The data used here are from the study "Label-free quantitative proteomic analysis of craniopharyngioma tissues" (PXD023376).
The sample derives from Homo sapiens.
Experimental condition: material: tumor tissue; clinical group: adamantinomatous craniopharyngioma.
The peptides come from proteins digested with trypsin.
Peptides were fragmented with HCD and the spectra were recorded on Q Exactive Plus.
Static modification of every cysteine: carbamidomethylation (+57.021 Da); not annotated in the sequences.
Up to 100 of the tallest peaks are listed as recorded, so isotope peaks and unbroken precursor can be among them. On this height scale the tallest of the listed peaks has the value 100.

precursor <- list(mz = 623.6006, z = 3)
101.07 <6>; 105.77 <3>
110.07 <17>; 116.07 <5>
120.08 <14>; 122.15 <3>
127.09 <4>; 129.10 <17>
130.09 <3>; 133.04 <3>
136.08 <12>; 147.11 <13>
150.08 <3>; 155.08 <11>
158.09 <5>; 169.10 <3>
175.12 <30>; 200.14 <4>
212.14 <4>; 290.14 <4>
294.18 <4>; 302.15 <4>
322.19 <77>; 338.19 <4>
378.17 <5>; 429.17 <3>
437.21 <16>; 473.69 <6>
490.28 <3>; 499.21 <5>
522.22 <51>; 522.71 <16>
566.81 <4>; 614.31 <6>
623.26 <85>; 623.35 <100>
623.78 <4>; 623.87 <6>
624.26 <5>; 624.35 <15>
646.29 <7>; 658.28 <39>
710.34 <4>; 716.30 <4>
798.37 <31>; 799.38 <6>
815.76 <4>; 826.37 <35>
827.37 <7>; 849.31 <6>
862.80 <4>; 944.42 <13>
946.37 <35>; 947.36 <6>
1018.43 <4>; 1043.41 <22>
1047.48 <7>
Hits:
1. ERDEAGPAPPCMMHS(fo)R, 0.40
Peak labels: [(522.22, "y8++"), (658.28, "b6"), (946.37, "y7"), (826.37, "b8"), (175.12, "y1"), (1043.41, "y8"), (110.07, "immonium H"), (522.71, "y8++ isotope"), (155.08, "internal GP"), (827.37, "b8 isotope"), (473.69, "y7++"), (947.36, "y7 isotope"), (849.31, "y6"), (378.17, "b7++"), (158.09, "y1-NH3"), (290.14, "y2"), (127.09, "internal GP-CO"), (169.10, "internal PA"), (133.04, "immonium C(cam)")]